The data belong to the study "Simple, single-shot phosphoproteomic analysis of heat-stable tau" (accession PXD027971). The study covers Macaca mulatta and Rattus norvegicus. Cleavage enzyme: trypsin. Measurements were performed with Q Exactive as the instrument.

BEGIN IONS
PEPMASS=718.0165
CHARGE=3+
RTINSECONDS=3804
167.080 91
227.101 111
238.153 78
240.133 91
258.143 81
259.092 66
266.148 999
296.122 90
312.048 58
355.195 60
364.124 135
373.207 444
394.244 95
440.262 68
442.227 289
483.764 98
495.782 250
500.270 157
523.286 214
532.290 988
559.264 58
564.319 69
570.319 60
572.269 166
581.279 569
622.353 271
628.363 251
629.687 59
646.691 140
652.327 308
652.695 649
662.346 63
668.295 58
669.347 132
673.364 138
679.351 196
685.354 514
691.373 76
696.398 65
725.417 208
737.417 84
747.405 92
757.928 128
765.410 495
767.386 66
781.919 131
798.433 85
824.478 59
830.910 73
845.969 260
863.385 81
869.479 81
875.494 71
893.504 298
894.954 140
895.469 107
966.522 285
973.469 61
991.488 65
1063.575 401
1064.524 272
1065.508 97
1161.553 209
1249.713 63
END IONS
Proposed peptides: {"S[Phospho]PVKEEIKPPAEVKS[Phospho]PEK": 0.99}
Precursor error: +0.5 ppm
Cleavages seen: 7 of 17
Species: Rattus norvegicus
Observed mass: 2151.028 Da
Residues the ladder does not order: P2-V3, E5-I7, P9-V13, K14-S15, P16-K18
Annotated peaks: 167.08: b2-H3PO4; 227.10: int. PE; 258.14: y2-H2O; 259.09: int. EE; 266.15: b3-H3PO4; 355.20: y3-H2O; 364.12: b3; 373.21: y3; 394.24: b4-H3PO4; 442.23: y4-H3PO4; 483.76: y9-H3PO4++; 495.78: b9-H3PO4++; 500.27: int. KEEI; 523.29: b5-H3PO4; 532.29: y10-H3PO4++; 570.32: y5-H3PO4; 572.27: y10-H2O++; 581.28: y10++; 622.35: int. PPAEVK; 652.33: b6-H3PO4; 662.35: y17+++; 668.30: y5; 685.35: p-H3PO4+++; 757.93: b14-H3PO4++; 765.41: b7-H3PO4; 781.92: y14-H3PO4++; 798.43: y7-H3PO4; 830.91: y14++; 845.97: y15-H3PO4++; 863.39: b7; 869.48: y8-H3PO4; 893.50: b8-H3PO4; 894.95: y15++; 966.52: y9-H3PO4; 973.47: b8-H2O; 991.49: b8; 1063.58: y10-H3PO4; 1161.55: y10